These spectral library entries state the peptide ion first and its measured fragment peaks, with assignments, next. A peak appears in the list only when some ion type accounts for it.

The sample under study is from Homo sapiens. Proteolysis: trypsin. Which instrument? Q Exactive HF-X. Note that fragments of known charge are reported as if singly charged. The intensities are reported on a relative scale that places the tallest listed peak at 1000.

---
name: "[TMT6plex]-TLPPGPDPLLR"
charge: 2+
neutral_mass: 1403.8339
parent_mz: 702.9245
ions:
  112.087: 49  # R-17 immonium
  158.092: 66  # y1-17
  175.119: 411  # y1
  230.170: 736  # whole tag
  271.176: 63  # y2-17
  288.203: 107  # y2
  303.222: 75  # a1
  331.218: 406  # b1
  367.161: 74  # internal-PGPD
  416.307: 104  # a2
  426.290: 48  # b2-18
  444.302: 359  # b2
  464.214: 286  # internal-PPGPD
  481.313: 77  # y4-17
  498.340: 1000  # y4
  864.492: 97  # y8
  907.509: 143  # b7
  961.546: 252  # y9
  1404.840: 244  # p
P(correct): 99%

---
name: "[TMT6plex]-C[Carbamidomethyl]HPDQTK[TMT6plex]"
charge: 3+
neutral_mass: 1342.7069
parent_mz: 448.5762
ions:
  101.071: 53  # Q immonium
  110.071: 234  # H immonium
  185.092: 130  # internal-PD-28
  213.087: 254  # internal-PD
  230.114: 48  # internal-QT
  230.170: 327  # whole tag
  244.093: 14  # internal-DQ
  341.146: 51  # internal-PDQ
  362.206: 191  # a1
  376.276: 369  # y1
  390.201: 697  # b1
  400.230: 25  # y5-18^2
  400.722: 17  # y5-17^2
  459.314: 18  # y2-18
  477.324: 365  # y2
  499.266: 1000  # a2
  527.261: 750  # b2
  587.372: 79  # y3-18
  588.356: 231  # y3-17
  605.383: 295  # y3
  702.398: 23  # y4-18
  703.385: 47  # y4-17
  720.410: 302  # y4
  739.340: 407  # b4
  799.453: 12  # y5-18
  817.463: 120  # y5
  867.399: 31  # b5
P(correct): 99%

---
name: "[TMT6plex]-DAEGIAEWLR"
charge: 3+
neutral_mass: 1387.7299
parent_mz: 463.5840
ions:
  102.055: 94  # E immonium
  112.087: 17  # R-17 immonium
  158.092: 42  # y1-17
  159.092: 223  # W immonium
  173.092: 97  # internal-AE-28
  175.119: 330  # y1
  201.087: 76  # internal-AE
  229.131: 32  # y3-17^2
  230.170: 232  # whole tag
  271.175: 150  # y2-17
  288.134: 16  # internal-EW-28
  288.203: 101  # y2
  298.118: 26  # internal-EW-18
  300.170: 24  # internal-WL
  316.129: 19  # internal-EW
  345.197: 146  # b1
  387.166: 60  # internal-AEW
  388.239: 73  # a2
  416.234: 253  # b2
  457.255: 50  # y3-17
  474.282: 362  # y3
  517.281: 81  # a3
  545.277: 349  # b3
  574.303: 61  # a4
  584.288: 30  # b4-18
  585.314: 44  # y4-18
  602.298: 1000  # b4
  603.330: 211  # y4
  674.362: 529  # y5
  687.387: 115  # a5
  715.382: 138  # b5
  786.416: 22  # b6
  844.464: 28  # y7
P(correct): 99%

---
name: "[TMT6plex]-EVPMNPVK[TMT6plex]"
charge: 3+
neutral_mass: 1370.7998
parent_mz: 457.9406
ions:
  230.170: 834  # whole tag
  331.218: 114  # a1
  359.213: 822  # b1
  376.276: 907  # y1
  430.286: 368  # a2
  475.345: 463  # y2
  555.334: 165  # b3
  572.396: 1000  # y3
  658.381: 111  # a4
  686.375: 249  # b4
  800.418: 115  # b5
P(correct): 99%

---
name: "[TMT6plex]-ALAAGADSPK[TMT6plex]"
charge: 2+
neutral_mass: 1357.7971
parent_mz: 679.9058
ions:
  230.170: 377  # whole tag
  273.212: 70  # a1
  301.207: 187  # b1
  376.276: 106  # y1
  386.297: 34  # a2
  414.291: 178  # b2
  473.329: 207  # y2
  485.329: 202  # b3
  542.350: 29  # y3-18
  556.366: 101  # b4
  560.361: 262  # y3
  613.388: 54  # b5
  657.371: 15  # y4-18
  670.903: 15  # p-18^2
  675.389: 21  # y4
  684.428: 25  # b6
  746.424: 18  # y5
  799.451: 209  # b7
  803.448: 63  # y6
  858.486: 13  # a8
  874.482: 87  # y7
  886.485: 58  # b8
  945.521: 53  # y8
  1058.604: 41  # y9
  1358.805: 1000  # p
P(correct): 99%